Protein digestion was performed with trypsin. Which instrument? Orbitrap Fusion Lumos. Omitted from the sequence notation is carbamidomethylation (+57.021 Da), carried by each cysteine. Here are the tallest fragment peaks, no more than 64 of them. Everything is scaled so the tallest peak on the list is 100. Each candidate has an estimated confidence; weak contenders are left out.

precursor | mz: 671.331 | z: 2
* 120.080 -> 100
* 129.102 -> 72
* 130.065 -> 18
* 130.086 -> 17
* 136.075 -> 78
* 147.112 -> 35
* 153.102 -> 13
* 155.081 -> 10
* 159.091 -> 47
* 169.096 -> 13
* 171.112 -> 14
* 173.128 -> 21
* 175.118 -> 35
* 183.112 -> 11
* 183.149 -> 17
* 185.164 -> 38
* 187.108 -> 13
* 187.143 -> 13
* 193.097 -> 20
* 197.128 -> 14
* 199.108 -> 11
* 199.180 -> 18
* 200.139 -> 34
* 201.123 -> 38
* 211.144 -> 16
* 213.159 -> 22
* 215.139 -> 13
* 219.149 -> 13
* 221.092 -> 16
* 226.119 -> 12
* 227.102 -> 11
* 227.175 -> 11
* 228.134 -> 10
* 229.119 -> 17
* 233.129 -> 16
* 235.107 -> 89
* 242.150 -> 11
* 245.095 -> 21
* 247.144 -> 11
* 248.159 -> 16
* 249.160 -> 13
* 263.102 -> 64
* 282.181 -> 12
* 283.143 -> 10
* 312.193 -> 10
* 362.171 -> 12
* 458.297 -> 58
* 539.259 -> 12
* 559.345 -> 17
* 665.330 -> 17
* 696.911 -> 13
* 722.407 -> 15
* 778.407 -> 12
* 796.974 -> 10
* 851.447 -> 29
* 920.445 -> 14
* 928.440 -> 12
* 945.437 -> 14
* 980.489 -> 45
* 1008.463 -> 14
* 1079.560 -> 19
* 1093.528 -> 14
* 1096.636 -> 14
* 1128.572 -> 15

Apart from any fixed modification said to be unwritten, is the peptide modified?
None.

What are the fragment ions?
{"immonium F": 120.080, "a2": 235.107, "immonium Y": 136.075, "y1-H2O": 129.102, "b2": 263.102, "y4": 458.297, "y8": 980.489, "int. VE-CO": 201.123, "y1": 147.112, "y7": 851.447, "y9": 1079.560, "y1-NH3": 130.086, "int. PL-CO": 183.149, "y5": 559.345, "int. VE": 229.119, "y2": 248.159, "int. PL": 211.144, "y6": 722.407, "int. TP-CO": 171.112, "int. LT-H2O": 197.128, "int. LT": 215.139, "int. LT-CO": 187.143, "int. FV-CO": 219.149, "b3": 362.171, "int. FV": 247.144, "int. TP": 199.108, "int. TPL": 312.193}

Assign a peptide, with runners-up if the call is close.
1) DFVEEYTPLTK (99%)

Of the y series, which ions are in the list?
y1, y2, y4, y5, y6, y7, y8 and y9.